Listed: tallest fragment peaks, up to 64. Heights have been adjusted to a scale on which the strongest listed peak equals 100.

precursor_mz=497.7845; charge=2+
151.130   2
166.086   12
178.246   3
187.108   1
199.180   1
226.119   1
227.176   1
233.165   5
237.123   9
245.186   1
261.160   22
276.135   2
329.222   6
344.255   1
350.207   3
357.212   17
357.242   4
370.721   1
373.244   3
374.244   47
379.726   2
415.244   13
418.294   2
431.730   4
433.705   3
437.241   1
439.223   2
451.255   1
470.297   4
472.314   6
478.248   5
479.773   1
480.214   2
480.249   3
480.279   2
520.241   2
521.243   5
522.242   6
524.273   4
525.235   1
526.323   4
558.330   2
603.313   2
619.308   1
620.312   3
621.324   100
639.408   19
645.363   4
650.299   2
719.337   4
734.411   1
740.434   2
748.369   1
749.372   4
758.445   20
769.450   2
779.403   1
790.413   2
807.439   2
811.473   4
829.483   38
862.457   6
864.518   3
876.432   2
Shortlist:
#1 IFIPSSIAF (0.99)
Modifications: none | Molecular formula: C50H75N9O12 | Theoretical neutral mass: 993.5535 Da | Error: +0.9 ppm | From protein: Estradiol 17-beta-dehydrogenase 11 (HSD17B11, Q8NBQ5) | Species: Homo sapiens | Precursor neutral mass: 993.554 Da
Annotated peaks: 166.086 y1, 233.165 a2, 237.123 y2, 261.160 b2, 350.207 y3, 374.244 b3, 437.241 y4, 524.273 y5, 558.330 b5, 603.313 y6-18, 621.324 y6, 645.363 b6, 734.411 y7, 740.434 b7-18, 758.445 b7, 811.473 b8-18, 829.483 b8
Apparently also in the isolation window: GYADIVQLL, charge 2, m/z 496.28; its peaks: 245.186 y2, 373.244 y3, 472.314 y4, 520.241 b5, 619.308 b6

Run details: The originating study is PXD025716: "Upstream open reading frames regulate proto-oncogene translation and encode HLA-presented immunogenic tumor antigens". Origin (species): Homo sapiens. Conditions of this sample: material: CD34-enriched hematopoietic progenitor cells from mobilized blood; clinical group: benign (no hematological malignancy); extract: HLA class I peptides (W6/32 immunoaffinity); method: nano-LC-MS/MS, Orbitrap Fusion Lumos, CID, positive. Which protease was used? None; the peptides were measured undigested. The method of fragmentation was CID.